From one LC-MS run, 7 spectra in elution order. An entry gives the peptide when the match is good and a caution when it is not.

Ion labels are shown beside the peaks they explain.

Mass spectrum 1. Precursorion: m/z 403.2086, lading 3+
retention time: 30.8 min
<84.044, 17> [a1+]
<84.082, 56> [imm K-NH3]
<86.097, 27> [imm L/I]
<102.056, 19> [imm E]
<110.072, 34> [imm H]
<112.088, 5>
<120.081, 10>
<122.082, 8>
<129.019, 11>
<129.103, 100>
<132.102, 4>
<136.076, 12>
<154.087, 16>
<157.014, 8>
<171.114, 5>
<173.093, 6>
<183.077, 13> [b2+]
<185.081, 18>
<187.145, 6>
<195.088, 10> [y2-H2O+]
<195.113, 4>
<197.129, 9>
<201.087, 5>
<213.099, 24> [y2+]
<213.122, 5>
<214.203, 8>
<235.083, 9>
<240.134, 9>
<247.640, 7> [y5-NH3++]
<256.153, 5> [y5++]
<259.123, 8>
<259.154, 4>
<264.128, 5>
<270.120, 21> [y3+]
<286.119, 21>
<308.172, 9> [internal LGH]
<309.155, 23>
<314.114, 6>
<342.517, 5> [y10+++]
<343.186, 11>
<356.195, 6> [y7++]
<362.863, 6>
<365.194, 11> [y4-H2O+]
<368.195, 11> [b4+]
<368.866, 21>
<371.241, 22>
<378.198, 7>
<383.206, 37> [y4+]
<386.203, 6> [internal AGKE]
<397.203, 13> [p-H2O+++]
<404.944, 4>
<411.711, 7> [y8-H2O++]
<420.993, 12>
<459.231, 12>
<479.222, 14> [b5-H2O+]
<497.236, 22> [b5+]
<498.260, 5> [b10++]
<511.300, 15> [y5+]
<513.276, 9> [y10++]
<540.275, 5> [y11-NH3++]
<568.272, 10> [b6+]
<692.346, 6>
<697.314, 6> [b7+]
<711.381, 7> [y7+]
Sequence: (pyro)-QAGKEAEKLGHG
How sure: 0.99
Modified residues: cyclisation to pyroglutamate on the N-terminus; Source protein: Suprabasin (SBSN, Q6UWP8); Species: Homo sapiens

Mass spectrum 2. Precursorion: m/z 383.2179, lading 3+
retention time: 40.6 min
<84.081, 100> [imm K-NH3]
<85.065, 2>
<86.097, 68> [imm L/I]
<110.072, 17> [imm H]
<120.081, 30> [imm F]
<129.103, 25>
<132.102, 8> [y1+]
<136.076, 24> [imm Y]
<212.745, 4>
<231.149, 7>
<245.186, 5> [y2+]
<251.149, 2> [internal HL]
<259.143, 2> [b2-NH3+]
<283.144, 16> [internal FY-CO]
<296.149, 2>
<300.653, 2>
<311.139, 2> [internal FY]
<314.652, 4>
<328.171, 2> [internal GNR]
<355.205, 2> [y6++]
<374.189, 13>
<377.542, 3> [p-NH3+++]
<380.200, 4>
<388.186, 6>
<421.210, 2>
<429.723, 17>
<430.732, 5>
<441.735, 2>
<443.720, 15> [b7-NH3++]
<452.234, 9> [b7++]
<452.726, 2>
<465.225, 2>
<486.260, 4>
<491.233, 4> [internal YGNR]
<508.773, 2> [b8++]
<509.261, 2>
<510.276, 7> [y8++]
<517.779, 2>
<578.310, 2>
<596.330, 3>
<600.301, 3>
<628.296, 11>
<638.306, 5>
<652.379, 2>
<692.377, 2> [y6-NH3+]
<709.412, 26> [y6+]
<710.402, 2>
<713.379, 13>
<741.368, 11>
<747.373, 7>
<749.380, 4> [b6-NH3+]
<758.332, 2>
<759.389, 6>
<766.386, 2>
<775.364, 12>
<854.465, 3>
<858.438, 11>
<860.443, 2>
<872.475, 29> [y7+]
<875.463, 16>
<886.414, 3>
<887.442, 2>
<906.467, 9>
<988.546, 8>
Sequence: KFYGNRHLI
How sure: 0.99
Modified residues: none; Source protein: p21-activated protein kinase-interacting protein 1 (PAK1IP1, Q9NWT1); Species: Homo sapiens

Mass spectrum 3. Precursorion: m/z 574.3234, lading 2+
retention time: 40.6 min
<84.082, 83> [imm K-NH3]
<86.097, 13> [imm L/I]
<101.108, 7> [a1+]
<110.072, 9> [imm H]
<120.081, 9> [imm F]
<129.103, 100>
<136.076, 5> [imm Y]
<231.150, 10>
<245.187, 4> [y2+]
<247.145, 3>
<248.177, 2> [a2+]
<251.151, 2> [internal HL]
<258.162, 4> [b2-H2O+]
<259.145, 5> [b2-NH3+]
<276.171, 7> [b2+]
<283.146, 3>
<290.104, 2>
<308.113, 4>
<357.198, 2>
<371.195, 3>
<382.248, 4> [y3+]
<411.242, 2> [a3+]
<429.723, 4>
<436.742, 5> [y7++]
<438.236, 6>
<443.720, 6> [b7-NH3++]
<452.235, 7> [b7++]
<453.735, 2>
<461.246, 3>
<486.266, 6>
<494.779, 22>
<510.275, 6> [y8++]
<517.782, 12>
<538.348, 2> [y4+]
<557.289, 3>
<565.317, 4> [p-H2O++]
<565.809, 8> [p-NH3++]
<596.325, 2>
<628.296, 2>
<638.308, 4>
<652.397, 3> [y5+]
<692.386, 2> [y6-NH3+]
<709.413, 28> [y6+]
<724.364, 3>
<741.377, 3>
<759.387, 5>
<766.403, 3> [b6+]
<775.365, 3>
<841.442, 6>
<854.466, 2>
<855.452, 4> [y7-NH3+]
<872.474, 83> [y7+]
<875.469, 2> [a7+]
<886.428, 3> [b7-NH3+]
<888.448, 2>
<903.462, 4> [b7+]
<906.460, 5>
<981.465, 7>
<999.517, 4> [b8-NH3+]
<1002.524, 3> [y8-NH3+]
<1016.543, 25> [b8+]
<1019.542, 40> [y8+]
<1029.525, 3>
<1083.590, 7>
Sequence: KFYGNRHLI
How sure: 0.99
Modified residues: none; Source protein: p21-activated protein kinase-interacting protein 1 (PAK1IP1, Q9NWT1); Species: Homo sapiens

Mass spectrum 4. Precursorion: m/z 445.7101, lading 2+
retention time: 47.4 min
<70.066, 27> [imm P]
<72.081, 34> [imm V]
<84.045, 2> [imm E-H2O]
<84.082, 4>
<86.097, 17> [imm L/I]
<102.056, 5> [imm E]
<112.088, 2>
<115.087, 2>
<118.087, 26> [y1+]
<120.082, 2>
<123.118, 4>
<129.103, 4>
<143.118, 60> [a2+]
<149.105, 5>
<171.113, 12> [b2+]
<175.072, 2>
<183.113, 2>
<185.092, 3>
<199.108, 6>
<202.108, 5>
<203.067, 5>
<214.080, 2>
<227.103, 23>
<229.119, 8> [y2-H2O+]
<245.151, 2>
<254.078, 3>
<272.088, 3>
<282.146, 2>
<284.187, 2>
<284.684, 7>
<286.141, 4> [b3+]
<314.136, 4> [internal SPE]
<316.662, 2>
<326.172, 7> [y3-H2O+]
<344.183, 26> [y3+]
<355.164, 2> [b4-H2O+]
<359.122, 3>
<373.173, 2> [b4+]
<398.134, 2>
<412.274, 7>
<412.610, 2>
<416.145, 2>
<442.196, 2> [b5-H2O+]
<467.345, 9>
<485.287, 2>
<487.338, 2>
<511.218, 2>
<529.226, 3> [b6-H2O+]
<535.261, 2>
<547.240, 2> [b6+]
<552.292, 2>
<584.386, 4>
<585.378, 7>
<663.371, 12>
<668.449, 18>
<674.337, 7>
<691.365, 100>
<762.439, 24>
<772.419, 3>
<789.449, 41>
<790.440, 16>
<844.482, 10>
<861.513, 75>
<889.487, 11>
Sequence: GIDSSSPEV
How sure: 0.85
Alternatives: another sequence or form - 0.15
Modified residues: none; Source protein: Poly(rC)-binding protein 1 (PCBP1, Q15365); Species: Homo sapiens

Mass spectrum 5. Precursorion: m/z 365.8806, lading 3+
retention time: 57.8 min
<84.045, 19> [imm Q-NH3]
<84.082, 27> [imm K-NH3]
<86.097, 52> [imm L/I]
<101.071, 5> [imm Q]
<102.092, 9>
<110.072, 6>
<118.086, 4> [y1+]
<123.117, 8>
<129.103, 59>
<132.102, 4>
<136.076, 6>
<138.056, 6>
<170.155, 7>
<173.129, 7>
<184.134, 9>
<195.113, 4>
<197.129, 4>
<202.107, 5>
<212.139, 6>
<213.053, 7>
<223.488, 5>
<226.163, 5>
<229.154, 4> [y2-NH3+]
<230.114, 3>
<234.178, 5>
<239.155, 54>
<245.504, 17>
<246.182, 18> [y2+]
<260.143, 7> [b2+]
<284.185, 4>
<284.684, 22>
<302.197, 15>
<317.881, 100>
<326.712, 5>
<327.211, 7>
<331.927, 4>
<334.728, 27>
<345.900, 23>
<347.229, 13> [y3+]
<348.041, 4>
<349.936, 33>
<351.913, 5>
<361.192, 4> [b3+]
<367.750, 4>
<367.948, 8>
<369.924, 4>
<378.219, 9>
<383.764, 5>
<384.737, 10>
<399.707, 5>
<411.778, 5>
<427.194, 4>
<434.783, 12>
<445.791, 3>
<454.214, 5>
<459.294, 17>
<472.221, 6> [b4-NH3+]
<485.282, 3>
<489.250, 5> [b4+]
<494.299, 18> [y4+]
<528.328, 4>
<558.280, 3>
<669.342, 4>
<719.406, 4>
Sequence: KMTQLFTKV
How sure: 0.99
Modified residues: none; Source protein: Hypoxia-inducible factor 1-alpha (HIF1A, Q16665); Species: Homo sapiens

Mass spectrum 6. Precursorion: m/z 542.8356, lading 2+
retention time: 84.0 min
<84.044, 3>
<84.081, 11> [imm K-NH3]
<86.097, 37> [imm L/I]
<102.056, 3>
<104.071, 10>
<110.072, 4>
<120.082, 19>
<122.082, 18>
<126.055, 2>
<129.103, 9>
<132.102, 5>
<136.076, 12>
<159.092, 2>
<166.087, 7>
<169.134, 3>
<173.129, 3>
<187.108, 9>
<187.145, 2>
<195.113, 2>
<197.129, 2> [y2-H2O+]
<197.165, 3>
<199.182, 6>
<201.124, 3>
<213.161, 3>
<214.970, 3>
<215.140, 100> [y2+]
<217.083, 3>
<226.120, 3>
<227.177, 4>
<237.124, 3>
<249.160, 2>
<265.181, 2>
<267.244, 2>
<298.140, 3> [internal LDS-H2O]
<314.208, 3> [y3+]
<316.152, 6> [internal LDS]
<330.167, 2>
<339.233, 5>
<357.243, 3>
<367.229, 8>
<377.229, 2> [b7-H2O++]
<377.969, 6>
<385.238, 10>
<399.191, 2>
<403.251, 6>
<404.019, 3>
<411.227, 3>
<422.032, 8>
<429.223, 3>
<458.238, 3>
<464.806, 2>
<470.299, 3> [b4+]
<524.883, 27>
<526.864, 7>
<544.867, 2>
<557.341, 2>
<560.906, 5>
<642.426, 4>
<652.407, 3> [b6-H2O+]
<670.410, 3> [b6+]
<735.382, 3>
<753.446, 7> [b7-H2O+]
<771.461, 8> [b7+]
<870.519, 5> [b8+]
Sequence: KLLDSITVPV
How sure: 0.75
Alternatives: another sequence or form - 0.25

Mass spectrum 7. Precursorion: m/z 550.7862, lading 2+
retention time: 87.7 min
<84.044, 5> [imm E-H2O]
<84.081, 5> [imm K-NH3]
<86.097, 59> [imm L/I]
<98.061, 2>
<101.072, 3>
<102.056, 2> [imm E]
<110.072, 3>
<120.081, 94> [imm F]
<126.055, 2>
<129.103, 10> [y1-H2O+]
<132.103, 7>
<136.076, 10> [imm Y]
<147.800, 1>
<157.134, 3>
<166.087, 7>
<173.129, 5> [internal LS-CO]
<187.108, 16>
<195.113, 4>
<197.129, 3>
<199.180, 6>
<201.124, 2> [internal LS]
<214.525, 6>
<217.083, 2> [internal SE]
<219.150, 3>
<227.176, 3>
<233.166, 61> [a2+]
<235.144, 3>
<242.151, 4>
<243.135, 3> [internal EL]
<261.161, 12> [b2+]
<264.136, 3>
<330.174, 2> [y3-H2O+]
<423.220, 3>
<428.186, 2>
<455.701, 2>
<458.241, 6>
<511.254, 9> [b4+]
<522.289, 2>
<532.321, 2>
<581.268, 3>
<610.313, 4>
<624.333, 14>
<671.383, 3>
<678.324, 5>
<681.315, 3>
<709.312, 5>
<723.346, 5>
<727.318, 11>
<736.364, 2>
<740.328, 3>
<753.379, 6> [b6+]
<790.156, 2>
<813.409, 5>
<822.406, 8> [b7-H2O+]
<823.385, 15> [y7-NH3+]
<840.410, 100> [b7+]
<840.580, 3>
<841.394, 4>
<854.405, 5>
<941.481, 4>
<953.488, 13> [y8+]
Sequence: FLYSELSNK
How sure: 0.45
Alternatives: another sequence or form - 0.55

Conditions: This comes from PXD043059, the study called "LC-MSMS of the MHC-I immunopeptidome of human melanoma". Sample organism: Homo sapiens. Sample details: extract: MHC class I immunoprecipitated peptides. Keep in mind that nobody digested this sample with a protease before measuring it. The mass spectrometer used for acquisition was orbitrap.